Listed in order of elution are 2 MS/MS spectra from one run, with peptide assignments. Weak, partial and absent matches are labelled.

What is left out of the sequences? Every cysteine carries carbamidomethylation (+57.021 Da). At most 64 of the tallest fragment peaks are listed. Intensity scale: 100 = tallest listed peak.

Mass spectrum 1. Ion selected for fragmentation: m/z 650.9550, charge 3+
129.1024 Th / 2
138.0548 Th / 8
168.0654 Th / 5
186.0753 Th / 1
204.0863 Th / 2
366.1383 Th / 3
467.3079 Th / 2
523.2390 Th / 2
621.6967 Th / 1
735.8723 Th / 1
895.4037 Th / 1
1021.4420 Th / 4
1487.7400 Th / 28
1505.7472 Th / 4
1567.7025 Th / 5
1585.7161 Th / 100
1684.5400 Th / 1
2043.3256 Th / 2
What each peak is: no ion series assigned
Top candidate: unassigned

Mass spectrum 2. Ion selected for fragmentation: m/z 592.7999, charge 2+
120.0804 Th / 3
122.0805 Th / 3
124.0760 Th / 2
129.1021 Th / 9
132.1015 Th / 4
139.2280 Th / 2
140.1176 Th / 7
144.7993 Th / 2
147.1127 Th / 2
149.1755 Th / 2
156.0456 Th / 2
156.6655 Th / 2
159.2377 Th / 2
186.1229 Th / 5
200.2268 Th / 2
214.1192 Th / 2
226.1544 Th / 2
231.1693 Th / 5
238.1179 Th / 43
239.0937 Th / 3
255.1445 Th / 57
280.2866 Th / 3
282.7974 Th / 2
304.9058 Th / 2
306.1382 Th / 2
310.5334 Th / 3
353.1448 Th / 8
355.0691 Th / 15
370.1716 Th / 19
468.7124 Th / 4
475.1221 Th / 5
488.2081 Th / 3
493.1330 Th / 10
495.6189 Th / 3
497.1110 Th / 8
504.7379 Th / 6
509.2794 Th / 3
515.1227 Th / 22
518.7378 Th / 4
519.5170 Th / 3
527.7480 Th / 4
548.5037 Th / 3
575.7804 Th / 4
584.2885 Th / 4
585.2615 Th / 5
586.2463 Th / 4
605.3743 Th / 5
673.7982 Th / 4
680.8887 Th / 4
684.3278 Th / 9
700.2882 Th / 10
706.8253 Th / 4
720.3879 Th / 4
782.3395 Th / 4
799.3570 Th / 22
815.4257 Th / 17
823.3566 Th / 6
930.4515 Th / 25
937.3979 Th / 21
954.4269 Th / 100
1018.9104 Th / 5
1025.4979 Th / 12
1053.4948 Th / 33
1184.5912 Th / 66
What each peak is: no ion series assigned
Top candidate: unidentified

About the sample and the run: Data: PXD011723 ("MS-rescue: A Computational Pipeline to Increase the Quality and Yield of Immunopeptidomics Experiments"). Source species: Homo sapiens. Detergent lysis, W6/32 anti-HLA class I immunoprecipitation, acid elution, reversed-phase prefractionation pooled into two fractions (odd/even), nano-UPLC-MS/MS on Orbitrap Fusion Lumos, unspecific cleavage, label-free. Peptides analyzed as is, no protease digest. Instrument for these spectra: Orbitrap Fusion Lumos.